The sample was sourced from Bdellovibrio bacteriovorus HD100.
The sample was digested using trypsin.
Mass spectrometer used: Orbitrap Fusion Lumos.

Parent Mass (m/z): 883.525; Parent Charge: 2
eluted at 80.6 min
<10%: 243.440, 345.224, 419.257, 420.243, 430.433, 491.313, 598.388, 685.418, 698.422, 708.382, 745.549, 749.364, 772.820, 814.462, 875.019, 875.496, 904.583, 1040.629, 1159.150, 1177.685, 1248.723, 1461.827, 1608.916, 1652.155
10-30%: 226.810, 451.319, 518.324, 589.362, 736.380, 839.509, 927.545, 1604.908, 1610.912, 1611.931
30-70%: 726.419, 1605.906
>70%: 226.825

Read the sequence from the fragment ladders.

The precursor has m/z 883.525 and charge 2+, which gives a neutral mass of 1765.035 Da.

y series | from C-terminus | start H2O + H+ (19.018):
y1 451.319: +432.301 = K(+304.21)
y2 598.388: +147.069 = F
y3 685.418: +87.030 = S
y4 814.462: +129.044 = E
y5 927.545: +113.083 = L/I
y6 1040.629: +113.084 = L/I
y7 1177.685: +137.056 = H
y8 1248.723: +71.038 = A
Subtracting the last y ion from MH+: 517.32 = a gap, perhaps G + R, or N + V, after taking off the terminal +304.21

We read the b series from the N-terminus, starting from a proton (1.007):
b1 419.257: +418.250 = N with the terminal +304.21
b2 518.324: +99.067 = V
b3 589.362: +71.038 = A
b4 726.419: +137.057 = H
b5 839.509: +113.090 = L/I

The assignment is (tmtpro)-NVAHILESFK(tmtpro), and calculation gives its mass as 1765.038 Da. These steps cannot tell L from I.

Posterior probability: 0.99
Labelled peaks: 419.257 = b1 | 451.319 = y1 | 518.324 = b2 | 589.362 = b3 | 598.388 = y2 | 685.418 = y3 | 698.422 = a4 | 726.419 = b4 | 814.462 = y4 | 839.509 = b5 | 875.019 = prec-NH3++ | 927.545 = y5 | 1040.629 = y6 | 1177.685 = y7 | 1248.723 = y8